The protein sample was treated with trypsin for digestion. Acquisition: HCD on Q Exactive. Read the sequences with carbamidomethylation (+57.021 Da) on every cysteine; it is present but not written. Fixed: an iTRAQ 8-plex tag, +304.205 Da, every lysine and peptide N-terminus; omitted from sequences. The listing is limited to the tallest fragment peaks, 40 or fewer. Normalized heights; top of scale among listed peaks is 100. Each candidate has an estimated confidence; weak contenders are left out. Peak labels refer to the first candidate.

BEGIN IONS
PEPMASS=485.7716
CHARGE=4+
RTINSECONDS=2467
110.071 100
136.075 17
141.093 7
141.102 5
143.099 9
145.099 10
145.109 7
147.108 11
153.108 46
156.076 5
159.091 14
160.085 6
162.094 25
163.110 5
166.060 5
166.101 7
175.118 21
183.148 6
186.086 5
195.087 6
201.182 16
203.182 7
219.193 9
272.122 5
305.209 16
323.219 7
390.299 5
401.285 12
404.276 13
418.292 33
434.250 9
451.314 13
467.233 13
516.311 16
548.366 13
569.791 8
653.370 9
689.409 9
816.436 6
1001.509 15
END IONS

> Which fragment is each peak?
* 110.071 = H immonium
* 136.075 = Y immonium
* 175.118 = y1
* 186.086 = internal GQ
* 195.087 = internal HG
* 272.122 = internal VGD
* 305.209 = whole tag
* 390.299 = a1
* 401.285 = y3
* 418.292 = b1
* 516.311 = y4
* 569.791 = y9(2+)
* 653.370 = y5
* 689.409 = b4
* 816.436 = y6
* 1001.509 = y8

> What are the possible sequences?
{"IVGDIHGQYHDLLR": 0.99}

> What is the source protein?
Serine/threonine-protein phosphatase (PCOR1329_LOCUS70025, A0ABN9WRY5, Prorocentrum cordatum), residues 96 to 109.